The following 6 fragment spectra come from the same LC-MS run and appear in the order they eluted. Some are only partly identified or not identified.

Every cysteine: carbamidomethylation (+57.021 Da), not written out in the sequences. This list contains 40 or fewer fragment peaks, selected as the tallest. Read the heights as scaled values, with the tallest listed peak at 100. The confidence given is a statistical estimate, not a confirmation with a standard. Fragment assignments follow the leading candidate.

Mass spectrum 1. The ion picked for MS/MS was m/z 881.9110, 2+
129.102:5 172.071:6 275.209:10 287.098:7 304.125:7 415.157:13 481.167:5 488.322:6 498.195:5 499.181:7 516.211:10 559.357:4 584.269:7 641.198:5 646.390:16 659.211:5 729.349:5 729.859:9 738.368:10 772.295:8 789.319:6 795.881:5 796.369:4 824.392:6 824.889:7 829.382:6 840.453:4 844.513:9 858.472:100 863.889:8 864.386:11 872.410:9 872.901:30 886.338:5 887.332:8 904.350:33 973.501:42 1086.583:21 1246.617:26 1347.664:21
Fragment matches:
  129.102 y(1)-H2O
  172.071 b(2)
  275.209 y(2)
  287.098 b(3)
  415.157 b(4)
  488.322 y(4)
  498.195 b(5)-H2O
  499.181 b(5)-NH3
  516.211 b(5)
  559.357 y(5)
  584.269 int PDSANV
  646.390 y(6)
  659.211 b(6)-NH3
  729.349 y(13)-H2O^2
  729.859 y(13)-NH3^2
  738.368 y(13)^2
  772.295 b(7)-NH3
  789.319 b(7)
  795.881 y(14)^2
  824.392 y(15)^2
  824.889 y(15)^2 M+1
  840.453 y(8)-H2O
  858.472 y(8)
  872.410 p-H2O^2
  872.901 p-NH3^2
  886.338 b(8)-H2O
  887.332 b(8)-NH3
  904.350 b(8)
  973.501 y(9)
  1086.583 y(10)
  1246.617 y(11)
  1347.664 y(12)
Candidate: NGDQTCLDPDSANVKK picked at isotope +1 [99%]
PTMs: only the fixed ones | Bond coverage: 12 of 15

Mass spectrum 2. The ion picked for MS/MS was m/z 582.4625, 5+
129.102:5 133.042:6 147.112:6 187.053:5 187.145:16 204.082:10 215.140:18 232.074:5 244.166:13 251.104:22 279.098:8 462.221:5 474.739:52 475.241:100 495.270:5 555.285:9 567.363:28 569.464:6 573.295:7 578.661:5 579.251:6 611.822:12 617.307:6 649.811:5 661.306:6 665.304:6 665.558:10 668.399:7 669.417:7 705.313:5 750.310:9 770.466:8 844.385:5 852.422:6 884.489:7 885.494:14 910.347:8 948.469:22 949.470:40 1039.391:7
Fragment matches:
  129.102 y(1)-H2O
  133.042 a(1)
  147.112 y(1)
  204.082 a(2)
  232.074 b(2)
  495.270 y(8)^2
  578.661 p-H2O^5
  617.307 y(15)^3
  910.347 b(14)^2
Candidate: CAEENCFM[+15.9949]HHTEKEVTLEDRLDK picked at isotope +1 [50%]; or something unlisted [50%]

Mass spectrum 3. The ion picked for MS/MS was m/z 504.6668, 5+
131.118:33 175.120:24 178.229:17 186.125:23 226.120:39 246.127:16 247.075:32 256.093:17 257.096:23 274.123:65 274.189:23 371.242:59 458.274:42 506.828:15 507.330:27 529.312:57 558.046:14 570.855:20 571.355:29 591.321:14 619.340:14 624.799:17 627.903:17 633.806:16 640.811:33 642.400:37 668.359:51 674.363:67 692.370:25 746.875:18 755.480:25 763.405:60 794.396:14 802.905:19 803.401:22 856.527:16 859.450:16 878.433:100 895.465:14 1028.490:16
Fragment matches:
  175.120 y(1)
  186.125 y(3)^2
  246.127 a(2)
  274.123 b(2)
  274.189 y(2)
  371.242 y(3)
  458.274 y(4)
  529.312 y(5)
  642.400 y(6)
  674.363 y(17)^3
  755.480 y(7)
  856.527 y(8)
Candidate: ICPQPEEHRIQ[+0.9840]HHTLLASPVR [40%]; or ICPQ[+0.9840]PEEHRIQHHTLLASPVR [35%]; or ICPQPEEHRIQHHTLLASPVR picked at isotope +1 [10%]; or ICPQPEEHR[+0.9840]IQHHTLLASPVR [10%]
Protein's organism: Bos taurus

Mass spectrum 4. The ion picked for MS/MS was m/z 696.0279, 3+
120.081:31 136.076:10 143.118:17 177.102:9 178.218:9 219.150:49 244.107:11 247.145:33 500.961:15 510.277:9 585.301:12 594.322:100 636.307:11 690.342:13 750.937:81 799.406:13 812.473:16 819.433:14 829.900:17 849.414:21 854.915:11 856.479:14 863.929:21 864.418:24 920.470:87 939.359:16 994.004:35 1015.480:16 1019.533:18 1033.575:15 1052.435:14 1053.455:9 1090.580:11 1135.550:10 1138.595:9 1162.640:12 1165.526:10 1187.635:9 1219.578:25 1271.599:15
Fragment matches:
  120.081 F immonium
  136.076 Y immonium
  219.150 a(2)
  247.145 b(2)
  585.301 y(5)
  636.307 y(11)^2
  799.406 y(14)^2
  849.414 y(7)
  854.915 y(15)-H2O^2
  863.929 y(15)^2
  920.470 y(16)^2
  994.004 y(17)^2
  1138.595 b(10)
  1271.599 y(11)
Candidate: VFLENVIHDAVTYTEHAK [75%]; or something unlisted [25%]

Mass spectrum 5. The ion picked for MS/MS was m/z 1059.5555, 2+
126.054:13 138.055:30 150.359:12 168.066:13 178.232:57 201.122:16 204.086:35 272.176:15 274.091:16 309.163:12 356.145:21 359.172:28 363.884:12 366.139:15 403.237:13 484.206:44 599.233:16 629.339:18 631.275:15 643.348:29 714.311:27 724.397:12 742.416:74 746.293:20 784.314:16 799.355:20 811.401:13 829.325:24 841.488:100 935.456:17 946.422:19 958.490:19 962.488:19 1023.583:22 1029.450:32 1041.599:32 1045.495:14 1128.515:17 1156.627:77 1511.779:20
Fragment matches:
  356.145 int PEE
  403.237 b(4)
  484.206 int PEEQ
  629.339 b(6)
  631.275 int PEEQF
  724.397 b(7)-H2O
  742.416 b(7)
  841.488 b(8)
  962.488 y(8)
  1023.583 b(10)-H2O
  1041.599 b(10)
  1156.627 b(11)
  1511.779 b(14)
Candidate: VVFGPELVSLDPEEQFTVL [90%]
PTMs: none | Bond coverage: 7 of 18 | Protein's organism: Mus musculus

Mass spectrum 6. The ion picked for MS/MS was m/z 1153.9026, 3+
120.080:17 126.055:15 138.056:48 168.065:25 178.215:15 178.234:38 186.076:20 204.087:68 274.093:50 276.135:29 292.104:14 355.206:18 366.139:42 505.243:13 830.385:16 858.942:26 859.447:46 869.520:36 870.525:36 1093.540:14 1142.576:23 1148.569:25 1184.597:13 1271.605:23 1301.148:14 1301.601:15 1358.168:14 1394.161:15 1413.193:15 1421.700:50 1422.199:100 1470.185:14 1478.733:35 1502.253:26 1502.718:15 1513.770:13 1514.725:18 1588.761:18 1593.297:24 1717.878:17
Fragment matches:
  120.080 F immonium
  276.135 b(2)
  355.206 y(3)
  505.243 b(5)
  1093.540 y(19)^2
  1142.576 y(10)
  1271.605 y(11)
  1413.193 y(26)-NH3^2
  1421.700 y(26)^2
  1422.199 y(26)^2 M+1
  1513.770 y(28)^2
  1514.725 y(13)-NH3
  1588.761 y(14)
Candidate: FQSAAIGALQEASEAYLVGLFEDTNLCAIHAK with a sodium ion in place of a proton (+21.982 Da) (unlocalised) [40%]; or something unlisted [60%]

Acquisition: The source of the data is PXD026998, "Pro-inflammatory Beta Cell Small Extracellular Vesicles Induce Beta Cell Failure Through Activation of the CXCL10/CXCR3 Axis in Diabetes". In terms of species, the sample is from Mus musculus. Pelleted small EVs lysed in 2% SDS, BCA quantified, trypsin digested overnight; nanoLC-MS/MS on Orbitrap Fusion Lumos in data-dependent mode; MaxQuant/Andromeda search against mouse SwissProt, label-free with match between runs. Conditions of this sample: strain: MIN6; material: small extracellular vesicles from beta cells; treatment: pro-inflammatory cytokines. The digesting enzyme was trypsin. Note that the data were acquired on Orbitrap Fusion Lumos with HCD fragmentation.